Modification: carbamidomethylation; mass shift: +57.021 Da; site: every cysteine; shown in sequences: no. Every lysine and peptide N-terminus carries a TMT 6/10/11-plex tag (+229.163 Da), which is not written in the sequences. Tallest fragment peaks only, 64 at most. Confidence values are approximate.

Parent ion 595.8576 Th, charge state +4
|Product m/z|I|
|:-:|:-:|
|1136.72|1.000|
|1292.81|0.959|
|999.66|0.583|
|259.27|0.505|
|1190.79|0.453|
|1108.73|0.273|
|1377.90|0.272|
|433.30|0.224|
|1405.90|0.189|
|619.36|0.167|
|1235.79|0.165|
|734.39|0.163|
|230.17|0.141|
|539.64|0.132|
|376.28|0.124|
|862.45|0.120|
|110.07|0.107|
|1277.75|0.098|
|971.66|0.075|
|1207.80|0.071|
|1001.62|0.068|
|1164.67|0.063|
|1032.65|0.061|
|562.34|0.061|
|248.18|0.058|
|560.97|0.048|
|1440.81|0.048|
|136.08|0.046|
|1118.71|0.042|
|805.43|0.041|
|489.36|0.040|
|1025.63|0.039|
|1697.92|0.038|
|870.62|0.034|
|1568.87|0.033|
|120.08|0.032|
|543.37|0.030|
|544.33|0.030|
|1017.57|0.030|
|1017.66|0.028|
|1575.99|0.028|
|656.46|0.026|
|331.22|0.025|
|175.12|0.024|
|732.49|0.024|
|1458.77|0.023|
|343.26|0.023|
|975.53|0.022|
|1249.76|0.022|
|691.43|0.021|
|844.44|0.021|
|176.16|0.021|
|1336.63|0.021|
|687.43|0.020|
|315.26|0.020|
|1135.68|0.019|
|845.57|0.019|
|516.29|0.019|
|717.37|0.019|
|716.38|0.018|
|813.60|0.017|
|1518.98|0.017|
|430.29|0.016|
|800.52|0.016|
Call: LLKGEHVGLIGAN(+0.98)GEGK (almost certain)
Formula: C98[13C]12H185N24[15N]3O30 | Precursor error: -3.4 ppm | Matched intensity: 70% | Cleavages seen: 15 of 16 | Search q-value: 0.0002 | Protein: Uncharacterized ABC transporter ATP-binding protein YfmM (yfmM, O34512) | Position in protein: 26-42 | Species: Bacillus subtilis | Neutral mass: 2379.401 Da
Fragment ions: 376.28: y1 | 433.30: y2 | 562.34: y3 | 619.36: y4 | 734.39: y5 | 805.43: y6 | 862.45: y7 | 975.53: y8 | 343.26: b1 | 813.60: b3 | 870.62: b4 | 999.66: b5 | 1136.72: b6 | 1235.79: b7 | 1292.81: b8 | 1405.90: b9 | 1518.98: b10 | 1575.99: b11 | 544.33: y3-H2O | 716.38: y5-H2O | 717.37: y5-NH3 | 844.44: y7-H2O | 1118.71: b6-H2O | 315.26: a1 | 971.66: a5 | 1108.73: a6 | 1207.80: a7 | 1377.90: a9 | 110.07: imm(H) | 230.17: whole tag

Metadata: The sample was sourced from Bacillus subtilis PY79. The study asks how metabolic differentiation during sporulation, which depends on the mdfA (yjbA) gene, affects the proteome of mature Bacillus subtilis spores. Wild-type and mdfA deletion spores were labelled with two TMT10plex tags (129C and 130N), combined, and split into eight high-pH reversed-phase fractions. Sample conditions: strain: PY79; material: mature spores; extract: high pH reversed-phase peptide fraction; fraction: 5. Digestion: trypsin. Which instrument? Orbitrap Fusion.